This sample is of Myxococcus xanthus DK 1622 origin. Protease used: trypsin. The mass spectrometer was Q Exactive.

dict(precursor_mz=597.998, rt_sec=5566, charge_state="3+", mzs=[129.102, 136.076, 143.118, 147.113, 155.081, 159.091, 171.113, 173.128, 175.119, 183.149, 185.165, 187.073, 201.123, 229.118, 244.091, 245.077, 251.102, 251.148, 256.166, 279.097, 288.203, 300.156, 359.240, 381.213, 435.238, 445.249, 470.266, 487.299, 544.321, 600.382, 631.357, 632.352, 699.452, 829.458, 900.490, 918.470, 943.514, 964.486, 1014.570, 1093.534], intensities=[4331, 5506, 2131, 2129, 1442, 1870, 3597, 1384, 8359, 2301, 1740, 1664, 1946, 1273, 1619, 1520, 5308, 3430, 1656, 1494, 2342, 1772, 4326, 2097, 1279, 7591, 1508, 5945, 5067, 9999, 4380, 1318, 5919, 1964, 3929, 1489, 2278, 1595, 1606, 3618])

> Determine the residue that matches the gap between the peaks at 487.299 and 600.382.
It works out to 113.083, which fits leucine or isoleucine (L/I) (residue mass 113.084).

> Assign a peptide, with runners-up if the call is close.
IHPSPVFADEVLQALR
Assignment confidence: very strong, 99%

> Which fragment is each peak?
175.119 y1; 187.073 int(AD); 201.123 int(EV-CO); 229.118 int(EV); 245.077 int(DE); 251.148 b2; 288.203 y2; 359.240 y3; 381.213 int(PSPV); 435.238 b4; 470.266 y4-NH3; 487.299 y4; 600.382 y5; 631.357 b6; 699.452 y6; 943.514 y8; 964.486 b9; 1014.570 y9; 1093.534 b10
Looks chimeric with: DYSSLDIVAGDLVGNVR, 3+, precursor 598.31. Ions: 279.097 b2; 445.249 y4; 544.321 y5; 829.458 y8; 900.490 y9